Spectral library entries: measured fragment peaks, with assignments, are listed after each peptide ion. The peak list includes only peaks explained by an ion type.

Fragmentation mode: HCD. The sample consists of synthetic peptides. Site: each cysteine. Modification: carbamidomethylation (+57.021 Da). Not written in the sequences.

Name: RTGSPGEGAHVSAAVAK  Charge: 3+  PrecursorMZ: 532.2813
110.072 13 immonium H
129.102 20 y1-H2O
130.086 10 y1-NH3
147.113 23 y1
157.096 1 internal SP-CO
185.092 2 internal SP
200.140 5 y2-H2O
201.123 1 y2-NH3
218.150 22 y2
237.135 2 internal HV
242.150 5 internal AAV
317.220 4 y3
329.182 3 internal VSAA
343.165 3 b7^2+
362.674 1 b8-H2O^2+
371.678 7 b8^2+
388.256 1 y4
391.730 31 y8^2+
402.210 5 b4
407.198 2 b9^2+
427.251 3 y9^2+
455.759 23 y10^2+
459.294 3 y5
466.725 2 b10-H2O^2+
475.726 59 b10^2+
516.255 2 b11-H2O^2+
525.260 32 b11^2+
526.279 36 p-H2O^3+
546.325 33 y6
556.285 5 b6
559.775 5 b12-H2O^2+
568.776 14 b12^2+
595.290 19 b13-H2O^2+
597.316 4 y13^2+
604.295 28 b13^2+
630.812 4 b14-H2O^2+
631.305 3 b14-NH3^2+
639.814 100 b14^2+
645.393 28 y7
657.327 2 a7
680.342 2 b15-H2O^2+
685.326 14 b7
689.348 38 b15^2+
715.865 1 b16-H2O^2+
719.866 2 y16^2+
724.866 20 b16^2+
742.348 9 b8
782.453 10 y8
785.394 5 a9
813.385 29 b9
853.484 1 y9
910.512 2 y10
950.450 2 b10
Reliability: 0.99

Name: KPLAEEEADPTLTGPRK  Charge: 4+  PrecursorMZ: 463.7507
129.102 4 y1-H2O
141.065 1 internal TG-H2O
155.081 1 internal GP
159.076 2 internal TG
171.113 3 internal PT-CO
173.091 2 internal AE-CO
181.096 2 internal PT-H2O
183.076 2 internal AE-H2O
183.148 2 internal PL-CO
185.091 1 internal DP-CO
187.071 5 internal AD
199.108 4 internal PT
201.087 4 internal AE
209.127 1 b2-NH3
211.144 2 internal PL
213.087 2 internal DP
226.155 7 b2
231.097 1 internal EE-CO
241.081 7 internal EE-H2O
259.093 4 internal EE
279.671 1 y5^2+
282.181 3 internal PLA
290.511 9 y8^3+
296.123 2 internal DPT-H2O
312.118 2 internal AEE-H2O
314.134 2 internal DPT
321.227 5 b3-H2O
328.854 3 y9^3+
330.130 1 internal AEE
334.683 2 b6^2+
336.214 2 y6^2+
339.239 11 b3
377.732 2 y7-H2O^2+
386.738 5 y7^2+
390.202 1 b7-H2O^2+
399.204 3 b7^2+
400.264 3 y3
410.276 19 b4
411.222 4 internal PLAE
413.240 2 internal PTLT
426.260 6 y8-H2O^2+
435.263 100 y8^2+
457.287 11 y4
483.773 2 y9-H2O^2+
492.777 23 y9^2+
519.290 2 y10-H2O^2+
521.308 2 b5-H2O
528.296 25 y10^2+
539.319 25 b5
558.336 20 y5
583.812 11 y11-H2O^2+
592.817 13 y11^2+
648.336 4 y12-H2O^2+
650.349 4 b6-H2O
657.335 3 y12^2+
668.361 21 b6
671.420 11 y6
772.470 7 y7
779.397 4 b7-H2O
797.404 12 b7
868.441 2 b8
869.522 10 y8
Reliability: 0.99

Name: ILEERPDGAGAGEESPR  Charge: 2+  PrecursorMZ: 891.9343
102.054 4 immonium E
112.087 12 immonium R-NH3
158.092 5 y1-NH3
175.118 24 y1
199.180 30 a2
227.176 28 b2
255.145 55 y2-NH3
272.172 18 y2
342.175 11 y3-NH3
359.203 35 y3
488.247 19 y4
498.230 12 internal ERPD
649.811 14 y13^2+
714.329 37 y14^2+
778.859 10 y15^2+
802.372 14 y8
853.442 78 b7
873.406 13 y9
930.427 100 y10
1028.426 9 y11-NH3
1045.446 16 y11
1124.498 9 y12-H2O
1125.473 9 y12-NH3
1142.505 63 y12
1166.575 10 b12
1295.628 18 b13
Reliability: 0.99